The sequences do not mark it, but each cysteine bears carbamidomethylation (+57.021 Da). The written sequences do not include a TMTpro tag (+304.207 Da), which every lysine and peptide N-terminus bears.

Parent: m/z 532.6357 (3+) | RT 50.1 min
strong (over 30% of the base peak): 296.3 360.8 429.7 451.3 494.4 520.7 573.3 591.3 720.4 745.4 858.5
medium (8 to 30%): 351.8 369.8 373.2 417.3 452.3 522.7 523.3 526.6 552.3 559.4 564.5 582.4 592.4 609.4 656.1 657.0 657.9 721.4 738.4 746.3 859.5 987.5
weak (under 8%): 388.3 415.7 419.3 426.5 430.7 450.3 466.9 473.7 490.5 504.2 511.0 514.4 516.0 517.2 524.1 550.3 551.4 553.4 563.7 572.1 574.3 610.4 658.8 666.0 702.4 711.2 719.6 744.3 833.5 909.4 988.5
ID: YNYIEGTK
Reliability: 0.99
Alternatives: nothing close
Formula: C61[13C]14H116N12[15N]4O21 | Monoisotopic mass: 1594.8852 Da | Error: +0.0 ppm | Matched intensity: 60% | Bonds covered: 6 of 7 | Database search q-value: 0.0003 | Species: Homo sapiens | Observed mass: 1594.885 Da
Interpreted peaks: 369.8 (y(4)^2), 373.2 (b(3)^2), 417.3 (y(5)-18^2), 426.5 (y(5)^2), 429.7 (b(4)^2), 451.3 (y(1)), 452.3 (y(1) iso1), 494.4 (b(5)^2), 522.7 (b(6)^2), 526.6 (p-18^3), 552.3 (y(2)), 573.3 (b(7)^2), 582.4 (b(2)), 591.3 (y(3)-18), 609.4 (y(3)), 610.4 (y(3) iso1), 738.4 (y(4)), 745.4 (b(3)), 746.3 (b(3) iso1), 833.5 (y(5)-18), 858.5 (b(4)), 859.5 (b(4) iso1), 987.5 (b(5)), 988.5 (b(5) iso1)

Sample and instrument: This one is from Homo sapiens. Experimental condition: material: retina (macular punch inferior to fovea); mixed in multiplex: post-mortem interval 12 h and 18 h, 7 donors; fraction: high pH fraction 25% acetonitrile. Peptides were produced with trypsin as the protease. The peptide ions were fragmented by CID; the mass spectrometer was Orbitrap Eclipse. Fragment tolerance: 0.5 m/z.